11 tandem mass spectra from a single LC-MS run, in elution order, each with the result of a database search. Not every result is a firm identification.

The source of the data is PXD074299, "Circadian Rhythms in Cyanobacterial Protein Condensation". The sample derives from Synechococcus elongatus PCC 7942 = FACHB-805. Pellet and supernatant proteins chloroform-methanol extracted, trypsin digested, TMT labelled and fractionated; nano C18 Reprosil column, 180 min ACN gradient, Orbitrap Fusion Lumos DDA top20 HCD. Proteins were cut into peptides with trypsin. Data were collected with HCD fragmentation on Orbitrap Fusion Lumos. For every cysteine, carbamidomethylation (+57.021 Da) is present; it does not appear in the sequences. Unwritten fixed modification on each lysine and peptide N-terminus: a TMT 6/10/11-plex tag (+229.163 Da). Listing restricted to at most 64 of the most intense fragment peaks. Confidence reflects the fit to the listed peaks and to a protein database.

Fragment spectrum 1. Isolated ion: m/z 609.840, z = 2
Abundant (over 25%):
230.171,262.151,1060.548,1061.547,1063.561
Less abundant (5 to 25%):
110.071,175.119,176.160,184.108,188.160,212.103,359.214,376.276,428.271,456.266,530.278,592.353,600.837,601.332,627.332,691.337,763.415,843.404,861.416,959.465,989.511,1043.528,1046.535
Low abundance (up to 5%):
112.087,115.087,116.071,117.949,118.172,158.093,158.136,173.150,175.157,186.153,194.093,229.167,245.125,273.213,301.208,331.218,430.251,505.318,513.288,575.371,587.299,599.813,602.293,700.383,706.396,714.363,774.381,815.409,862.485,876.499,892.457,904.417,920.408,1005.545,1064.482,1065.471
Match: PEGNSEK
Confidence in the match: confident, 99%
Mods: only the fixed ones
Peak assignments: {"376.276": "y1 +K", "505.318": "y2 +E", "592.353": "y3 +S", "706.396": "y4 +N", "763.415": "y5 +G", "892.457": "y6 +E", "456.266": "b2 +PE", "513.288": "b3 +G", "627.332": "b4 +N", "714.363": "b5 +S", "843.404": "b6 +E", "428.271": "a2", "815.409": "a6", "600.837": "p-H2O²⁺", "601.332": "p-NH3²⁺", "230.171": "whole tag"}

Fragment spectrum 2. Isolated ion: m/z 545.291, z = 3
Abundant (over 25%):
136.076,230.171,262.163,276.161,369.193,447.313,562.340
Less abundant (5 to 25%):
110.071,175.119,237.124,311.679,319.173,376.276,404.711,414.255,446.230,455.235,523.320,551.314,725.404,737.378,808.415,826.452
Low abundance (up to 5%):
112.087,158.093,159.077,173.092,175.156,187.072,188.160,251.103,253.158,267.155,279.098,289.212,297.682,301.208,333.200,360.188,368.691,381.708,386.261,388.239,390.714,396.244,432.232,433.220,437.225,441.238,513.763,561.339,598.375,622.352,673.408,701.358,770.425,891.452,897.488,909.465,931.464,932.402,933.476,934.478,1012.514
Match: PSHADATYDAK
Confidence in the match: confident, 99%
Mods: only the fixed ones
Peak assignments: {"376.276": "y1 +K", "447.313": "y2 +A", "562.340": "y3 +D", "725.404": "y4 +Y", "826.452": "y5 +T", "897.488": "y6 +A", "1012.514": "y7 +D", "414.255": "b2 +PS", "551.314": "b3 +H", "276.161": "b3²⁺", "622.352": "b4 +A", "311.679": "b4²⁺", "737.378": "b5 +D", "369.193": "b5²⁺", "808.415": "b6 +A", "404.711": "b6²⁺", "909.465": "b7 +T", "455.235": "b7²⁺", "396.244": "b2-H2O", "267.155": "b3-H2O²⁺", "360.188": "b5-H2O²⁺", "891.452": "b7-H2O", "446.230": "b7-H2O²⁺", "386.261": "a2", "523.320": "a3", "159.077": "internal-AD-CO", "173.092": "internal-AT", "187.072": "internal-AD", "251.103": "internal-YD-CO", "279.098": "internal-YD", "110.071": "immonium H", "136.076": "immonium Y", "230.171": "whole tag"}

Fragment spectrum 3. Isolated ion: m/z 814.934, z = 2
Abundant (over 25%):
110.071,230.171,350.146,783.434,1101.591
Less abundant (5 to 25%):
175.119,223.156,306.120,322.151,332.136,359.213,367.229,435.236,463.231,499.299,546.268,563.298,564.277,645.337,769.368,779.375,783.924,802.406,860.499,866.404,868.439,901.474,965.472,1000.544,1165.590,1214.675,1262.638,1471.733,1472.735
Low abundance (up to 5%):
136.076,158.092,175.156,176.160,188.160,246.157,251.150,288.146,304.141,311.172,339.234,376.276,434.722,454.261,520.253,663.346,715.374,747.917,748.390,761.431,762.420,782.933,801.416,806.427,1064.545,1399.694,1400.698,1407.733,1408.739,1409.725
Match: HSAEDVPVNIYR
Confidence in the match: fairly confident, 95%
Mods: only the fixed ones | Protein's organism: Synechococcus elongatus
Peak assignments: {"175.119": "y1 +R", "761.431": "y6", "860.499": "y7 +V", "1262.638": "y11", "367.229": "b1 +H", "454.261": "b2 +S", "769.368": "b5 +AED", "868.439": "b6 +V", "434.722": "b6²⁺", "158.092": "y1-NH3", "339.234": "a1", "806.427": "p-NH3²⁺", "110.071": "immonium H", "136.076": "immonium Y", "230.171": "whole tag"}

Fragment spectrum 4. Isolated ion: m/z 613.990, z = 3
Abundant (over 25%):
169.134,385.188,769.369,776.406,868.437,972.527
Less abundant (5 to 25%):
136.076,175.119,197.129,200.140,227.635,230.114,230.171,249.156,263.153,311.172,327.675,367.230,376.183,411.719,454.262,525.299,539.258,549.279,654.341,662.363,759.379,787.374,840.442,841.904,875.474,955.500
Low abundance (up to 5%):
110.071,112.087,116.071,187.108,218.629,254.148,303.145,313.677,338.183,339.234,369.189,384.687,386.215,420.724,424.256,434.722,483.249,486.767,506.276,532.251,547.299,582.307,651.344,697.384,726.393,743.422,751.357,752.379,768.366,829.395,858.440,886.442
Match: HSAEDVPVNIYRPN
Confidence in the match: confident, 99%
Mods: only the fixed ones | Protein's organism: Synechococcus elongatus | Termini: one end was not made by the enzyme
Peak assignments: {"230.114": "y2 +PN", "386.215": "y3 +R", "549.279": "y4 +Y", "662.363": "y5 +I", "776.406": "y6 +N", "875.474": "y7 +V", "972.527": "y8 +P", "486.767": "y8²⁺", "367.230": "b1 +H", "454.262": "b2 +S", "227.635": "b2²⁺", "525.299": "b3 +A", "263.153": "b3²⁺", "654.341": "b4 +E", "327.675": "b4²⁺", "769.369": "b5 +D", "385.188": "b5²⁺", "868.437": "b6 +V", "434.722": "b6²⁺", "483.249": "b7²⁺ +P", "369.189": "y3-NH3", "532.251": "y4-NH3", "759.379": "y6-NH3", "858.440": "y7-NH3", "955.500": "y8-NH3", "218.629": "b2-H2O²⁺", "254.148": "b3-H2O²⁺", "751.357": "b5-H2O", "376.183": "b5-H2O²⁺", "339.234": "a1", "840.442": "a6", "169.134": "internal-VP-CO", "197.129": "internal-VP", "311.172": "internal-PVN", "424.256": "internal-PVNI", "547.299": "internal-NIYR", "743.422": "internal-PVNIYR", "110.071": "immonium H", "112.087": "immonium R-NH3", "136.076": "immonium Y", "230.171": "whole tag"}

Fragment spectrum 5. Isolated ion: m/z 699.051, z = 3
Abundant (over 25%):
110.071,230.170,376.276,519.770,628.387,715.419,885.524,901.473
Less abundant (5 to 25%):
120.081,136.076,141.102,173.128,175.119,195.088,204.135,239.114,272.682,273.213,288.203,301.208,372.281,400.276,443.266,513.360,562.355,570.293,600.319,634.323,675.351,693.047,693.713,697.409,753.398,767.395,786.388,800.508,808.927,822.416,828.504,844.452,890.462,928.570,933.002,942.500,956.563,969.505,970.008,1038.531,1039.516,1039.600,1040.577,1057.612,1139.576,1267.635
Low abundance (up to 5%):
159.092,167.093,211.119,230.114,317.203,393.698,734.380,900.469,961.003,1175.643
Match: AVLDSIGATHGN(-17.03)GQWK
Confidence in the match: tentative, 45%
Close rivals: AVLDSIGATHGNGQ(-17.03)WK, doubtful, 25%
Same sequence; the site is what is uncertain.
Peak assignments (best match): {"376.276": "y1 +K", "562.355": "y2 +W", "844.452": "y5 +N(-17.03)GQ", "901.473": "y6 +G", "1038.531": "y7 +H", "519.770": "y7²⁺", "1139.576": "y8 +T", "570.293": "y8²⁺", "1267.635": "y10 +GA", "634.323": "y10²⁺", "734.380": "y12²⁺ +SI", "301.208": "b1 +A", "400.276": "b2 +V", "513.360": "b3 +L", "628.387": "b4 +D", "715.419": "b5 +S", "828.504": "b6 +I", "885.524": "b7 +G", "956.563": "b8 +A", "1057.612": "b9 +T", "767.395": "b14²⁺", "697.409": "b5-H2O", "1039.600": "b9-H2O", "273.213": "a1", "372.281": "a2", "800.508": "a6", "928.570": "a8", "693.047": "p-H2O³⁺", "167.093": "internal-HG-CO", "195.088": "internal-HG", "211.119": "internal-TH-CO", "230.114": "internal-GAT", "239.114": "internal-TH", "110.071": "immonium H", "159.092": "immonium W", "230.170": "whole tag"}

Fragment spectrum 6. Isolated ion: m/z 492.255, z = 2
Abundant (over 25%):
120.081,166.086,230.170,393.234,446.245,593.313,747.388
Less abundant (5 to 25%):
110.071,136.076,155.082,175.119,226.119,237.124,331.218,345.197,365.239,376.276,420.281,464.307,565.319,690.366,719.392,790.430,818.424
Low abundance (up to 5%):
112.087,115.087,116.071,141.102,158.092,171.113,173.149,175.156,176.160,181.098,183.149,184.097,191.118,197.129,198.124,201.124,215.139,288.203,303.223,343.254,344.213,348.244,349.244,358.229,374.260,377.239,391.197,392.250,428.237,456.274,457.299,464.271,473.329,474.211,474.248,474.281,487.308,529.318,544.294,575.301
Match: TDFPGAF
Confidence in the match: confident, 99%
Mods: only the fixed ones | Protein's organism: Synechococcus elongatus | Termini: one end was not made by the enzyme
Peak assignments: {"166.086": "y1 +F", "237.124": "y2 +A", "391.197": "y4 +PG", "331.218": "b1 +T", "446.245": "b2 +D", "593.313": "b3 +F", "690.366": "b4 +P", "747.388": "b5 +G", "818.424": "b6 +A", "428.237": "b2-H2O", "575.301": "b3-H2O", "303.223": "a1", "565.319": "a3", "719.392": "a5", "790.430": "a6", "155.082": "internal-PG", "226.119": "internal-PGA", "120.081": "immonium F", "230.170": "whole tag"}

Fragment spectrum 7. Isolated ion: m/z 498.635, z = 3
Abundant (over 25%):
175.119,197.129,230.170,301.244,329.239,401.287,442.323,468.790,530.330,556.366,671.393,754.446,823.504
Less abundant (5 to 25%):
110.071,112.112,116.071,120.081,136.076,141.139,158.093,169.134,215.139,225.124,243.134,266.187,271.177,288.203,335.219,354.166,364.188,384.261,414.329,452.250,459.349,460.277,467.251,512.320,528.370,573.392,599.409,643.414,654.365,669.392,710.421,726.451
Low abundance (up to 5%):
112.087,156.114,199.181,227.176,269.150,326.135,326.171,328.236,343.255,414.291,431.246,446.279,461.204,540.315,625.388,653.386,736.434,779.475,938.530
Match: VLNDPT(-18.01)LELLR
Confidence in the match: fairly confident, 90%
Mods: dehydration on T6 | Protein's organism: Synechococcus elongatus
Peak assignments: {"175.119": "y1 +R", "288.203": "y2 +L", "401.287": "y3 +L", "530.330": "y4 +E", "643.414": "y5 +L", "726.451": "y6 +T(-18.01)", "823.504": "y7 +P", "938.530": "y8 +D", "329.239": "b1 +V", "442.323": "b2 +L", "556.366": "b3 +N", "671.393": "b4 +D", "158.093": "y1-NH3", "271.177": "y2-NH3", "384.261": "y3-NH3", "512.320": "y4-H2O", "653.386": "b4-H2O", "654.365": "b4-NH3", "301.244": "a1", "414.329": "a2", "528.370": "a3", "169.134": "internal-T(-18.01)L-CO", "197.129": "internal-T(-18.01)L", "199.181": "internal-LL-CO", "215.139": "internal-LE-CO", "225.124": "internal-LE-H2O", "227.176": "internal-LL", "243.134": "internal-LE", "326.171": "internal-T(-18.01)LE", "112.087": "immonium R-NH3", "230.170": "whole tag"}

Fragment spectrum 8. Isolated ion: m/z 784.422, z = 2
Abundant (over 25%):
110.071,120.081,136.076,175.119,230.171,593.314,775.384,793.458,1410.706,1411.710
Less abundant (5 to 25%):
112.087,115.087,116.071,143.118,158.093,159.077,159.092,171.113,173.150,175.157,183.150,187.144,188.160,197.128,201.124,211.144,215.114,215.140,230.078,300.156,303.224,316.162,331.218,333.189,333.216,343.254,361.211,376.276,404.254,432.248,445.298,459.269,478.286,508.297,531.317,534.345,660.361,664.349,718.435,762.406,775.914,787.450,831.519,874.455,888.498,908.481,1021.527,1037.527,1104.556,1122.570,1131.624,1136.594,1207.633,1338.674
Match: MAVEDVFTITGR
Confidence in the match: confident, 99%
Mods: only the fixed ones | Protein's organism: Synechococcus elongatus | Termini: one end was not made by the enzyme
Peak assignments: {"175.119": "y1 +R", "333.189": "y3 +TG", "793.458": "y7", "908.481": "y8 +D", "1037.527": "y9 +E", "1136.594": "y10 +V", "1207.633": "y11 +A", "361.211": "b1 +M", "432.248": "b2 +A", "531.317": "b3 +V", "660.361": "b4 +E", "775.384": "b5 +D", "874.455": "b6 +V", "1021.527": "b7 +F", "1122.570": "b8 +T", "158.093": "y1-NH3", "215.114": "y2-NH3", "316.162": "y3-NH3", "1104.556": "b8-H2O", "333.216": "a1", "404.254": "a2", "775.914": "p-NH3²⁺", "300.156": "internal-AVE", "112.087": "immonium R-NH3", "120.081": "immonium F", "230.171": "whole tag"}

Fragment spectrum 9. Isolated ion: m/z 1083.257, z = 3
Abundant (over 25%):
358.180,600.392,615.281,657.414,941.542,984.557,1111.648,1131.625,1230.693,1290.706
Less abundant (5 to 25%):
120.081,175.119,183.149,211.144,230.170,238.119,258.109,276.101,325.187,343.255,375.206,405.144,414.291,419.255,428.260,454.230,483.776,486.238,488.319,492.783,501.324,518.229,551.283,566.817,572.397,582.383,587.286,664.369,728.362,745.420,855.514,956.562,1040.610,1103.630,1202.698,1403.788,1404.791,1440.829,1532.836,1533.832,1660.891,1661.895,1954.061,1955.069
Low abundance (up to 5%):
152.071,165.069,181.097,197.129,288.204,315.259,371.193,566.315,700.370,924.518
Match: unassigned

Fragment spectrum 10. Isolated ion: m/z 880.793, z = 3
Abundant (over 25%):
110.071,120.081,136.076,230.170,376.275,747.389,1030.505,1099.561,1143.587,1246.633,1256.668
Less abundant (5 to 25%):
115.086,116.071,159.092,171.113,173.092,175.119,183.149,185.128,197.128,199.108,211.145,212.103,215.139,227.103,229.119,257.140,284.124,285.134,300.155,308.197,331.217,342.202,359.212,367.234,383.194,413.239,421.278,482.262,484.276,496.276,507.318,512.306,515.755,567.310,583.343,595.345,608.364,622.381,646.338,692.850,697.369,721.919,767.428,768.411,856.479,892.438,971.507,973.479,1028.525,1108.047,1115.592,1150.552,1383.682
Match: EWTTPEGLIHFAGDFTTMK at M+1
Confidence in the match: confident, 99%
Mods: only the fixed ones | Protein's organism: Synechococcus elongatus
Peak assignments: {"376.275": "y1 +K", "507.318": "y2 +M", "608.364": "y3 +T", "856.479": "y5 +FT", "971.507": "y6 +D", "1028.525": "y7 +G", "1099.561": "y8 +A", "1246.633": "y9 +F", "1383.682": "y10 +H", "359.212": "b1 +E", "646.338": "b3 +WT", "747.389": "b4 +T", "973.479": "b6 +PE", "1030.505": "b7 +G", "1143.587": "b8 +L", "1256.668": "b9 +I", "697.369": "b10²⁺ +H", "892.438": "b14²⁺", "331.217": "a1", "1115.592": "a8", "171.113": "internal-GL", "199.108": "internal-TP", "227.103": "internal-PE", "257.140": "internal-HF-CO", "284.124": "internal-PEG", "285.134": "internal-HF", "300.155": "internal-TTP", "413.239": "internal-EGLI", "110.071": "immonium H", "120.081": "immonium F", "159.092": "immonium W", "230.170": "whole tag"}

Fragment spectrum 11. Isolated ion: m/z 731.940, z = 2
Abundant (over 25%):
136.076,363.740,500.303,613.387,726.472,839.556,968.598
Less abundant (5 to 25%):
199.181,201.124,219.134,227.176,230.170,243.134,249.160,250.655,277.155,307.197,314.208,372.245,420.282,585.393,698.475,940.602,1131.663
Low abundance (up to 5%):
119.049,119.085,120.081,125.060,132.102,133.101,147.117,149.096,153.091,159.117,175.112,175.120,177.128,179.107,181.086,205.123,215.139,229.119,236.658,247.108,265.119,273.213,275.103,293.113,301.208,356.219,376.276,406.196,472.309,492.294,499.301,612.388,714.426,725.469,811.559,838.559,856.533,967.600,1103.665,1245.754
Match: AAQLLLEYLLS
Confidence in the match: confident, 99%
Mods: only the fixed ones | Protein's organism: Synechococcus elongatus | Termini: one end was not made by the enzyme
Peak assignments: {"219.134": "y2 +LS", "301.208": "b1 +A", "372.245": "b2 +A", "500.303": "b3 +Q", "613.387": "b4 +L", "726.472": "b5 +L", "839.556": "b6 +L", "968.598": "b7 +E", "1131.663": "b8 +Y", "201.124": "y2-H2O", "314.208": "y3-H2O", "273.213": "a1", "472.309": "a3", "585.393": "a4", "698.475": "a5", "811.559": "a6", "940.602": "a7", "1103.665": "a8", "199.181": "internal-LL-CO", "215.139": "internal-LE-CO", "227.176": "internal-LL", "243.134": "internal-LE", "249.160": "internal-YL-CO", "265.119": "internal-EY-CO", "275.103": "internal-EY-H2O", "277.155": "internal-YL", "293.113": "internal-EY", "356.219": "internal-LLE", "406.196": "internal-LEY", "136.076": "immonium Y", "230.170": "whole tag"}